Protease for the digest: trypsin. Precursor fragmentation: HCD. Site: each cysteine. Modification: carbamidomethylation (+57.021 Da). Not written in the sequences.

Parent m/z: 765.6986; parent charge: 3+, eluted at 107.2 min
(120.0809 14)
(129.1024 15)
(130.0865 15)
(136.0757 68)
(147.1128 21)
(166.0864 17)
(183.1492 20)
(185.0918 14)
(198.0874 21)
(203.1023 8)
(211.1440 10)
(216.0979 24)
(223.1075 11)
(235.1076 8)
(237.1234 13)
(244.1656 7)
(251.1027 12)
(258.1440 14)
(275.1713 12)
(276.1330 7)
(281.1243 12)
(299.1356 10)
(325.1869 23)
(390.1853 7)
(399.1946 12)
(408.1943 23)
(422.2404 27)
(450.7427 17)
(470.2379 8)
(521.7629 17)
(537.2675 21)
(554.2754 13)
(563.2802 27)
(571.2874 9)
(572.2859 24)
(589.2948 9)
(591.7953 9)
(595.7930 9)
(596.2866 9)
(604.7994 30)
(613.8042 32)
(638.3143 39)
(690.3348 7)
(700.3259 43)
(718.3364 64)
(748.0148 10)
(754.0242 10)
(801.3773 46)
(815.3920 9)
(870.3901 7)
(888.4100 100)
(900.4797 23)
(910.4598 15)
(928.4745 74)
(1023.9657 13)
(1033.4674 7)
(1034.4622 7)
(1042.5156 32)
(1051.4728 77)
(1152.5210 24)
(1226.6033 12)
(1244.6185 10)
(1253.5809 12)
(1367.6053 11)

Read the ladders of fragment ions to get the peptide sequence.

Taking the precursor at m/z 765.6986 with its charge of 3+, we get a neutral mass of 2294.074 Da.

y series from the C-terminal end, starting value H2O + H+ (19.018):
y1 147.1128: +128.0950 = K
y2 275.1713: +128.0585 = Q
y3 422.2404: +147.0691 = F
y4 537.2675: +115.0271 = D
y5 638.3143: +101.0468 = T
y6 801.3773: +163.0630 = Y
y7 888.4100: +87.0327 = S
y8 1051.4728: +163.0628 = Y
y9 1152.5210: +101.0482 = T
y11 1367.6053: +215.0843 = possibly N + T, or Q + S
Between the last y ion and the whole peptide (MH+): 927.48 = residues not identified by this step

b series, read from the N-terminus, starting from a proton (1.007):
b? 589.2948: +588.2875 = residues not identified by this step
b? 718.3364: +129.0416 = E
b? 815.3920: +97.0556 = P
b? 928.4745: +113.0825 = L/I
b? 1042.5156: +114.0411 = N
b? 1244.6185: +202.1029 = a mass that would fit T + T

The complement of y 1152.5210 lies 101.05 from b 1042.5156: T

These singly charged ions give only part of the sequence: <588.2875>EPLNTTYSYTDFQK. Each L may be isoleucine.

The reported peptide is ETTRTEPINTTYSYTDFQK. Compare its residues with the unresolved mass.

The gap of 588.2875 is ETTRT, calculated 588.287.
Whole peptide: calculated 2294.070 Da, measured 2294.074.

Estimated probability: 99%
Peaks accounted for: 147.1128 y1 | 275.1713 y2 | 422.2404 y3 | 537.2675 y4 | 638.3143 y5 | 801.3773 y6 | 888.4100 y7 | 1051.4728 y8 | 1152.5210 y9 | 1367.6053 y11 | 589.2948 b5 | 718.3364 b6 | 815.3920 b7 | 408.1943 b7++ | 928.4745 b8 | 1042.5156 b9 | 521.7629 b9++ | 572.2859 b10++ | 1244.6185 b11 | 129.1024 y1-H2O | 130.0865 y1-NH3 | 258.1440 y2-NH3 | 1033.4674 y8-H2O | 470.2379 b4-H2O | 571.2874 b5-H2O | 700.3259 b6-H2O | 399.1946 b7-H2O++ | 910.4598 b8-H2O | 563.2802 b10-H2O++ | 1226.6033 b11-H2O | 613.8042 b11-H2O++ | 203.1023 a2 | 900.4797 a8 | 183.1492 internal-PI-CO | 198.0874 internal-NT-H2O | 211.1440 internal-PI | 216.0979 internal-NT | 223.1075 internal-YS-CO | 251.1027 internal-YS | 276.1330 internal-FQ | 325.1869 internal-PIN | 120.0809 immonium F | 136.0757 immonium Y | 1034.4622 y8-H2O 13C